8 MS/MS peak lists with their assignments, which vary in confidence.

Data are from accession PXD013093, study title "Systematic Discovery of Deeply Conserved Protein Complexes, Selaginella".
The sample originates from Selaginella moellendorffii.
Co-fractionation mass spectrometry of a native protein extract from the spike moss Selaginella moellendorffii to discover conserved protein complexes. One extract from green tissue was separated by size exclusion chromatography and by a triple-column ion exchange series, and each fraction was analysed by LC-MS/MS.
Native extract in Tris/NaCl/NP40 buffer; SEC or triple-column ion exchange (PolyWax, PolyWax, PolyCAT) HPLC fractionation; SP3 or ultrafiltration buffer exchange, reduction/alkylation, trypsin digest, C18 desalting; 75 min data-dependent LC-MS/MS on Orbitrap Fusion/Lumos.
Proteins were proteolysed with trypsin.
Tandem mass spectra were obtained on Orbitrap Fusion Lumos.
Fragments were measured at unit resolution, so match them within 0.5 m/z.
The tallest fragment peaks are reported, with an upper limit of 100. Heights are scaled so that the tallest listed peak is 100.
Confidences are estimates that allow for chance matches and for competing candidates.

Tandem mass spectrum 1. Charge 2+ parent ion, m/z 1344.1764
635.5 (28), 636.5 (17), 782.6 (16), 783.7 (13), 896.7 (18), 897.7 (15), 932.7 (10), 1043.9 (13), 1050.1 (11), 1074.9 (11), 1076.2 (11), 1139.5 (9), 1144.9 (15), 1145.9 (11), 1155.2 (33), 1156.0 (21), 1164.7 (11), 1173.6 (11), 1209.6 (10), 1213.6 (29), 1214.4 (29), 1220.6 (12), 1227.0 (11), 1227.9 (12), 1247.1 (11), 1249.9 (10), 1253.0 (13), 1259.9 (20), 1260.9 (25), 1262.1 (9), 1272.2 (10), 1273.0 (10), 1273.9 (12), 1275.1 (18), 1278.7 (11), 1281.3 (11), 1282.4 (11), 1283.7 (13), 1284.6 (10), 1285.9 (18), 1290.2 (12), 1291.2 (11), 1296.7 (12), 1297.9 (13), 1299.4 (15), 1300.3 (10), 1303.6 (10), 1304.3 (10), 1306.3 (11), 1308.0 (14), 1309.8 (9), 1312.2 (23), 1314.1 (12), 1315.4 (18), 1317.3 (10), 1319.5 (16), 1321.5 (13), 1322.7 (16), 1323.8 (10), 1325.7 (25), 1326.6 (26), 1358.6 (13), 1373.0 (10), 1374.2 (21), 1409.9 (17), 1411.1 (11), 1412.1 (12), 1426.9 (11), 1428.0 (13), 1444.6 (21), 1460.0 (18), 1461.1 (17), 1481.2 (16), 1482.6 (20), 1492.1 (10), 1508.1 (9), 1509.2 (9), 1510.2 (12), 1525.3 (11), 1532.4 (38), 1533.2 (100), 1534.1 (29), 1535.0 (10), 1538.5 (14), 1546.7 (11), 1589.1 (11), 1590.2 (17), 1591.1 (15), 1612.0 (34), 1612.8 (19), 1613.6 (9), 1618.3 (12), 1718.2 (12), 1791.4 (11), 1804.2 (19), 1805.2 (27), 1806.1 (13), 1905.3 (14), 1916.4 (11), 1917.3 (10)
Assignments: 635.5 = y5; 782.6 = y6; 896.7 = y7; 1043.9 = y8; 1144.9 = y9; 1259.9 = y10; 1460.0 = y12; 1589.1 = y13; 1804.2 = y15; 1426.9 = b13; 1409.9 = b13-17; 1285.9 = y22(2+) or a12; 1145.9 = y9+i; 1461.1 = y12+i
Top hit: DLIQEGLLSQESLDTFNFPTYVR isolated at M+2
Estimated confidence: probable
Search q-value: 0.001; Order not fixed by the main ion series: D1-L8, S9-Q10, S12-L13, P19-R23

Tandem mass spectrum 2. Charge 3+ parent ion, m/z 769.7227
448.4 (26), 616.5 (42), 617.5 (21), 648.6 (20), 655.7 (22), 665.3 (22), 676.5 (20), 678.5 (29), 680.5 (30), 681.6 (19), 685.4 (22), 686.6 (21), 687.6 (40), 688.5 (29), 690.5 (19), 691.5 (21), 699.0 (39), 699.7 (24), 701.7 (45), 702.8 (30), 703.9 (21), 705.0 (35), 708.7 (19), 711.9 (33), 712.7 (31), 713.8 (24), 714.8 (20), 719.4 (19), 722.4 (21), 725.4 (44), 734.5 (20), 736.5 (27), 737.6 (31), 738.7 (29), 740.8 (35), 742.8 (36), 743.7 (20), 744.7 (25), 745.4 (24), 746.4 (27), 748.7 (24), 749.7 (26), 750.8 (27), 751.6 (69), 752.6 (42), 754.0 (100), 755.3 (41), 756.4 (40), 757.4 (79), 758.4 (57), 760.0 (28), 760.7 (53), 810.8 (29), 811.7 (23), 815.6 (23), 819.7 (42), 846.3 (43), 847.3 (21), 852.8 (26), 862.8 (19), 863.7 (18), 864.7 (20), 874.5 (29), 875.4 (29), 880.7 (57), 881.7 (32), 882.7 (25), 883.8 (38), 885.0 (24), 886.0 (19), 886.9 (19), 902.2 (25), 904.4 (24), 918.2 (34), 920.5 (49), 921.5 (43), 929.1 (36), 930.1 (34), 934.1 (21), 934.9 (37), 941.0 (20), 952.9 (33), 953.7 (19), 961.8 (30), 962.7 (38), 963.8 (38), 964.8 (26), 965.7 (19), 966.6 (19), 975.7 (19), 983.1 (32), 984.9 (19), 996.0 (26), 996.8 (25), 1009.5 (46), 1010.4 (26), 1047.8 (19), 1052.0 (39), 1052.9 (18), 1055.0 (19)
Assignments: 616.5 = y6; 687.6 = y7; 880.7 = b8; 754.0 = b13(2+); 810.8 = b14(2+); 846.3 = b15(2+); 874.5 = b16(2+); 918.2 = b17(2+); 961.8 = b18(2+); 617.5 = y6+i; 881.7 = b8+i
Top hit: LAGSM[+15.9949]QLYPVEDWLAGSSLPR isolated at M+1
Estimated confidence: outside chance

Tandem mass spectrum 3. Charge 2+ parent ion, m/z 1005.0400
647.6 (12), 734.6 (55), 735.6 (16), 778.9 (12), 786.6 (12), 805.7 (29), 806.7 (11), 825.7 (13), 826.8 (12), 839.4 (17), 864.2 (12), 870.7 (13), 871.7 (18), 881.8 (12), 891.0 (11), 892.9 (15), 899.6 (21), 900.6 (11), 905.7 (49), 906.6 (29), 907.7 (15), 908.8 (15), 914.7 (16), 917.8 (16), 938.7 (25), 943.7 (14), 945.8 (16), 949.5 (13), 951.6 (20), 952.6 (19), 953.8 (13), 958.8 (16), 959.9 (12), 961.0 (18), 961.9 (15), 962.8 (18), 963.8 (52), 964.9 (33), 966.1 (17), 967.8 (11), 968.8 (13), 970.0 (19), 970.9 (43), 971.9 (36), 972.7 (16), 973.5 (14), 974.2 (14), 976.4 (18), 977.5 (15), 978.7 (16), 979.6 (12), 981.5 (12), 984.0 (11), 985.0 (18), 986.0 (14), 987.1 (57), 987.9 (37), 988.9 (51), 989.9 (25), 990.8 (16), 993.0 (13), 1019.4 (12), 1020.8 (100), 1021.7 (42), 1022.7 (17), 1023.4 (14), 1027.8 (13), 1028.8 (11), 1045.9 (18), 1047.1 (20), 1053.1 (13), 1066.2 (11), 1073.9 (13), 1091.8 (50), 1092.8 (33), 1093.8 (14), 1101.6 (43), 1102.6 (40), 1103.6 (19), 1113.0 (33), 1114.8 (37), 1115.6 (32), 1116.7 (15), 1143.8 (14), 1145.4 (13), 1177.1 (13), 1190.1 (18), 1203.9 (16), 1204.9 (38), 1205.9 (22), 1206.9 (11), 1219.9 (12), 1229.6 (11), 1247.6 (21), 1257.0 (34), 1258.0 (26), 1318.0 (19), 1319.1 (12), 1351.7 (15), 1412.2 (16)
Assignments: 647.6 = y5; 734.6 = y6; 805.7 = y7; 963.8 = y9; 1020.8 = y10; 1091.8 = y11; 1204.9 = y12; 1318.0 = y13; 917.8 = b8; 988.9 = b9; 1045.9 = b10; 1203.9 = b12; 786.6 = b7-18; 1027.8 = b10-18; 1257.0 = b13-18; 735.6 = y6+i; 806.7 = y7+i; 964.9 = y9+i; 989.9 = b9+i; 1021.7 = y10+i; 1028.8 = b10-18+i; 1092.8 = y11+i; 1205.9 = y12+i; 1258.0 = b13-18+i; 1319.1 = y13+i
Top hit: ELFSTILLAGGTASMQQLK isolated at M+1
Estimated confidence: probable
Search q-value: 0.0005; Order not fixed by the main ion series: E1-I6, G11-T12, M15-K19

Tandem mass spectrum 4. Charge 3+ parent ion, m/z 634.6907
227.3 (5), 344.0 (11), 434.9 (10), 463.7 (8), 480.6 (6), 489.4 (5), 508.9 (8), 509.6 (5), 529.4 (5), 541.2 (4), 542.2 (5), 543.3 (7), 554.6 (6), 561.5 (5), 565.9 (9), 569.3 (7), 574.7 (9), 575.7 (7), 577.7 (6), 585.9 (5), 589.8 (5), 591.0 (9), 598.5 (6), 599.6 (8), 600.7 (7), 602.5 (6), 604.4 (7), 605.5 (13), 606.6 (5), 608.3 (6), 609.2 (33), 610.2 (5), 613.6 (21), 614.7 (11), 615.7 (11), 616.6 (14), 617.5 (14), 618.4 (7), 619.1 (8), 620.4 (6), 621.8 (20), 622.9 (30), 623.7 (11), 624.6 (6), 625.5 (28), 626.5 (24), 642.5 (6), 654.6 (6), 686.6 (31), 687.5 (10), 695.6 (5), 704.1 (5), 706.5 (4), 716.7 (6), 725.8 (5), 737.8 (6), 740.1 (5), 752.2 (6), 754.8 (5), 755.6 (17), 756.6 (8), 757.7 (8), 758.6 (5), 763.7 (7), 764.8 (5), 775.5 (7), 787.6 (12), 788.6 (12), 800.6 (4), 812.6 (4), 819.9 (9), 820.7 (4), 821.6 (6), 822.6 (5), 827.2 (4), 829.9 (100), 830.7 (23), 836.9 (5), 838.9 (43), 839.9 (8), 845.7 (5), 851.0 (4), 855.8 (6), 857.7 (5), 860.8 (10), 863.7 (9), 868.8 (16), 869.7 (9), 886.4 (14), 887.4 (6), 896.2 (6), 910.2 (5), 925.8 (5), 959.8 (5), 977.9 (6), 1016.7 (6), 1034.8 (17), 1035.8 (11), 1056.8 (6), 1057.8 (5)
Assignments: 686.6 = y6; 344.0 = y6(2+); 787.6 = y7; 1034.8 = y9; 574.7 = y10(2+); 695.6 = y12(2+); 838.9 = y16(2+); 227.3 = b2; 642.5 = b7; 755.6 = b8; 868.8 = b9; 434.9 = b9(2+); 463.7 = b10(2+); 609.2 = b12(2+); 829.9 = y16-18(2+); 687.5 = y6+i; 756.6 = b8+i; 869.7 = b9+i; 1035.8 = y9+i
Top hit: ILGSAAELIGW[+3.9949]TPLVETK
Estimated confidence: probable
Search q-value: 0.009; Species: Selaginella moellendorffii; Order not fixed by the main ion series: G3-A6, P13-K18

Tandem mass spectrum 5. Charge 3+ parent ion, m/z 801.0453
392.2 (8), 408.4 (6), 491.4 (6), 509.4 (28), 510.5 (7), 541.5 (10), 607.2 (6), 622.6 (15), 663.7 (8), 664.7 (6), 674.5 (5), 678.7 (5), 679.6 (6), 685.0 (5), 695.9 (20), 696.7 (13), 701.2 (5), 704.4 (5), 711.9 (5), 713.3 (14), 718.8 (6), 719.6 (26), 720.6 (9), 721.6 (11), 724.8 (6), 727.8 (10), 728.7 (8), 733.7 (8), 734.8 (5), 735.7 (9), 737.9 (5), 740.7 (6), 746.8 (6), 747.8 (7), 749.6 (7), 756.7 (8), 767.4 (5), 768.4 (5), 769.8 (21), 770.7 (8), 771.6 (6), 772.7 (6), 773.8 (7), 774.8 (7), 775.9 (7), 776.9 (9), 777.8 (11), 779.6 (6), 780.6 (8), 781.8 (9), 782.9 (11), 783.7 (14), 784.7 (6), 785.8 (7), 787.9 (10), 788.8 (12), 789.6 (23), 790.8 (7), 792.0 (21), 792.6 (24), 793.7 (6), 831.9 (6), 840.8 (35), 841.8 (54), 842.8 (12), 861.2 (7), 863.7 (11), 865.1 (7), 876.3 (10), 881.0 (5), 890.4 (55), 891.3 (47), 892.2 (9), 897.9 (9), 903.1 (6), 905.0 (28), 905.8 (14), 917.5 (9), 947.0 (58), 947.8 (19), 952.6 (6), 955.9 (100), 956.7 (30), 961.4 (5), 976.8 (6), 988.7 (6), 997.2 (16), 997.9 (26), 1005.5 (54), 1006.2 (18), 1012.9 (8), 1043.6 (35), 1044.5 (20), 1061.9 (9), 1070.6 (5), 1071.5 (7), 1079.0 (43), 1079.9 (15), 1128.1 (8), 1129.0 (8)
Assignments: 541.5 = y10(2+); 607.2 = y11(2+); 727.8 = y13(2+); 841.8 = y15(2+); 955.9 = y17(2+); 1005.5 = y18(2+); 1079.0 = y19(2+); 392.2 = b3; 491.4 = b4; 719.6 = b6 or y6-18
Top hit: DEFVEVVEQLMGAESGDSFRR isolated at M+1
Estimated confidence: favoured
Next best: DEFVEVVEQ[+0.9840]LMGAESGDSFRR (outside chance)

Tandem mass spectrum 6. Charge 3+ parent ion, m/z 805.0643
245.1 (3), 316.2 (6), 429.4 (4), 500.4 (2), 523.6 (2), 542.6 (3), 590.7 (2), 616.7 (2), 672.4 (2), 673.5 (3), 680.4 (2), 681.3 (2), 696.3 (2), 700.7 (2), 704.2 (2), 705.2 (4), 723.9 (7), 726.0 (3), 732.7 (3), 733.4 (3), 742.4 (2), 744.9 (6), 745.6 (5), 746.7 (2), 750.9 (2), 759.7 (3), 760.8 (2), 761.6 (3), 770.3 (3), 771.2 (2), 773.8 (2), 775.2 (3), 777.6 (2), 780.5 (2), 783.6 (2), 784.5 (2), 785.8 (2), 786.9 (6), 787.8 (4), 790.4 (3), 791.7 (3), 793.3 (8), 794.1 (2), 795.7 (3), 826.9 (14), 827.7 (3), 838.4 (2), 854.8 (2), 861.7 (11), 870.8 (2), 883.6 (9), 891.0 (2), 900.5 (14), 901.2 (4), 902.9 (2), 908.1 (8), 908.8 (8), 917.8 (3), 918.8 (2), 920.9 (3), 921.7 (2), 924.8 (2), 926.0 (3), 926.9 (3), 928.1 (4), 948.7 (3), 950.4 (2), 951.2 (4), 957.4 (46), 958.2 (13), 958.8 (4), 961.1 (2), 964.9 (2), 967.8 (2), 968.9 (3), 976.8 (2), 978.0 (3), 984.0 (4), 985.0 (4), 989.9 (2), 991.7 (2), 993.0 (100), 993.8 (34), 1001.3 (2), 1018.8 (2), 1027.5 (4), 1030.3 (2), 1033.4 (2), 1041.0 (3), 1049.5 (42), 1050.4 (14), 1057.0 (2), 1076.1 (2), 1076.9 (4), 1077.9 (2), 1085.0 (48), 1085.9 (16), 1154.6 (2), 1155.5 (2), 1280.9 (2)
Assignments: 673.5 = y6; 826.9 = y13(2+); 957.4 = y15(2+); 993.0 = y16(2+); 1049.5 = y17(2+); 1085.0 = y18(2+); 245.1 = b2; 316.2 = b3; 429.4 = b4; 500.4 = b5; 978.0 = b16(2+); 861.7 = b14-18(2+); 900.5 = y14(2+) or y8-17
Top hit: DEALANFYEQ[+0.9840]WKDETLVVNK
Estimated confidence: uncertain
Next best: DEALAN[+0.9840]FYEQWKDETLVVNK (outside chance)

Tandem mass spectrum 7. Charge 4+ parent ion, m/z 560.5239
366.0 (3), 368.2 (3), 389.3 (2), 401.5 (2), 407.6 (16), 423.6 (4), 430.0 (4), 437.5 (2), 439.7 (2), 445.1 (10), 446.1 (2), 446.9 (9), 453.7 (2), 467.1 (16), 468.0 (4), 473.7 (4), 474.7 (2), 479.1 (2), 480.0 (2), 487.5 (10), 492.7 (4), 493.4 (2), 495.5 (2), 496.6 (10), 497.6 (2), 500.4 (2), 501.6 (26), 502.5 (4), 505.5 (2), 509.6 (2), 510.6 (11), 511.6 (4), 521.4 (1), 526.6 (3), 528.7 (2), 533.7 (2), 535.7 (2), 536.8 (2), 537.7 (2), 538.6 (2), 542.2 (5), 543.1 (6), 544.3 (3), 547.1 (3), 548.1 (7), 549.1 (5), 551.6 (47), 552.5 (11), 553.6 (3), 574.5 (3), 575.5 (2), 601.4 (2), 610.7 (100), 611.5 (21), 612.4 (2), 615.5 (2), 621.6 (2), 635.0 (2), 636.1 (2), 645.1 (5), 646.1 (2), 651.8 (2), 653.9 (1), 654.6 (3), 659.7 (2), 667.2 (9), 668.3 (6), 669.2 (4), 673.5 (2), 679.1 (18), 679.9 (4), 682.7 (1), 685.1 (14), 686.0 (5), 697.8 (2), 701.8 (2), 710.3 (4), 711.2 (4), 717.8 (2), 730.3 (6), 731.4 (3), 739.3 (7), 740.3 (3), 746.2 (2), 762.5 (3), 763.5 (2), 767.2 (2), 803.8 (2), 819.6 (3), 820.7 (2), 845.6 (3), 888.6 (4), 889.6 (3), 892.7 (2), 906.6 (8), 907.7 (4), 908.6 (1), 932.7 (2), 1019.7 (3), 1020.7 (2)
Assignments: 467.1 = y8(2+); 610.7 = y10(2+); 407.6 = y10(3+); 667.2 = y11(2+); 445.1 = y11(3+); 510.6 = b10(2+); 501.6 = b10-18(2+); 551.6 = b11-18(2+)
Top hit: SVGHYAFGSITWSDGVHYVR isolated at M+1
Estimated confidence: secure
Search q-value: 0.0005; Order not fixed by the main ion series: S1-S9, T11-W12, S13-R20

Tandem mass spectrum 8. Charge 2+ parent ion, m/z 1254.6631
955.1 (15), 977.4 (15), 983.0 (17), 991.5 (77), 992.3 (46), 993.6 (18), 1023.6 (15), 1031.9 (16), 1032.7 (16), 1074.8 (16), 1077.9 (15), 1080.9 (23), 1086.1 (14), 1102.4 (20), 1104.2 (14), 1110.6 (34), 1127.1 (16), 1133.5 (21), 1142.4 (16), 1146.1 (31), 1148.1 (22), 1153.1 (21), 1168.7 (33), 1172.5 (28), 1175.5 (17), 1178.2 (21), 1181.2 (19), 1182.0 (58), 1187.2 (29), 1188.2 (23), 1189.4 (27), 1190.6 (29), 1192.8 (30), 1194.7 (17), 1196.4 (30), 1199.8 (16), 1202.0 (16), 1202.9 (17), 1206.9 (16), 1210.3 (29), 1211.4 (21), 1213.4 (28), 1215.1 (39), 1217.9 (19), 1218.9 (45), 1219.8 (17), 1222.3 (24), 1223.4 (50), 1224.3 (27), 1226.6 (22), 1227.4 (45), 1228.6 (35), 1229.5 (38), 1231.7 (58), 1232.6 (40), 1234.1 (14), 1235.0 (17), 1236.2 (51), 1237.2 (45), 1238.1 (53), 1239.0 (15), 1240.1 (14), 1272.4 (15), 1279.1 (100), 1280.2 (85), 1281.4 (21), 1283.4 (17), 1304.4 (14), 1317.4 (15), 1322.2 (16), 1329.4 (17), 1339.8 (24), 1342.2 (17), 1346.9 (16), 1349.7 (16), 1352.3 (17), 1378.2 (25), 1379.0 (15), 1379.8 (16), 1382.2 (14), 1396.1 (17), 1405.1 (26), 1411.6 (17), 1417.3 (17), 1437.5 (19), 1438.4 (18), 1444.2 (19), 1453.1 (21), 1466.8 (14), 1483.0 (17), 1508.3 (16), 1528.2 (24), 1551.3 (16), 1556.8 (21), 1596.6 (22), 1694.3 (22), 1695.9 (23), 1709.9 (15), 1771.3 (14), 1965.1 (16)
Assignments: no ion series assigned
Top hit: not identified